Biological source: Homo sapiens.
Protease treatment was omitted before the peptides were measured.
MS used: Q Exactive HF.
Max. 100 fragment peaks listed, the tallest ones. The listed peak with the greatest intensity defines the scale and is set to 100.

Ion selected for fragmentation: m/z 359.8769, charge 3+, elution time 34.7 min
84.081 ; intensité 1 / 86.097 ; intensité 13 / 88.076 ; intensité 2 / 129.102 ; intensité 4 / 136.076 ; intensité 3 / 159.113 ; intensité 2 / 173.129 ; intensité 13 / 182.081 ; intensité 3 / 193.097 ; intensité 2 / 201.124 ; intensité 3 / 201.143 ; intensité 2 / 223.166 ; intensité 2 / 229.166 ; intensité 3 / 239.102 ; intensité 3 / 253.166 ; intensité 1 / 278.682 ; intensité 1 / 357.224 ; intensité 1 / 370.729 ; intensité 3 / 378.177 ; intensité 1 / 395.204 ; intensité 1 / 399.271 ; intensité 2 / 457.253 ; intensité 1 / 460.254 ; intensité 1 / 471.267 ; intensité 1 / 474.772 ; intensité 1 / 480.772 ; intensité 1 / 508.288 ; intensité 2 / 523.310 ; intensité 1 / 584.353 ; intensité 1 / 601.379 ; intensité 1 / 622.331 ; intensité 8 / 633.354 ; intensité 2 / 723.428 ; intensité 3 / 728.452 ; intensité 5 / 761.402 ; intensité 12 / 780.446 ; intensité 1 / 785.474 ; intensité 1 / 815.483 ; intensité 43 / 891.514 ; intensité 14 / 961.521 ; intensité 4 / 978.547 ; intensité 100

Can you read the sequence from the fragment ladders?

Since the precursor at m/z 359.8769 has charge 3+, its neutral mass is 1076.609 Da.

y series, read from the C-terminus, beginning at water plus a proton (19.018):
y1 182.081: +163.063 = Y
y2 239.102: +57.021 = G
y3 395.204: +156.102 = R
y4 508.288: +113.084 = L/I
y5 622.331: +114.043 = N
y7 891.514: +269.183 = maybe L/I + R; order not shown
y8 978.547: +87.033 = S
The last y ion falls 99.07 short of MH+, which corresponds to V

What the steps support is VS<269.183>NLRGY; they leave the rest open. Leu and Ile weigh the same, so both are written L.

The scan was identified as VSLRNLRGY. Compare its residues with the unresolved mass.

The gap of 269.183 is LR, calculated 269.185.
Whole peptide: calculated 1076.609 Da, measured 1076.609.

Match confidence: confident, 99%
Marked peaks:
86.10  imm L/I
136.08  imm Y
159.11  a2
173.13  int. SL-28
182.08  y1
201.12  int. SL
239.10  y2
357.22  int. SLR
378.18  y3-17
395.20  y3
471.27  int. SLRN
480.77  y8-18^2+
508.29  y4
622.33  y5
761.40  y6-17
891.51  y7
961.52  y8-17
978.55  y8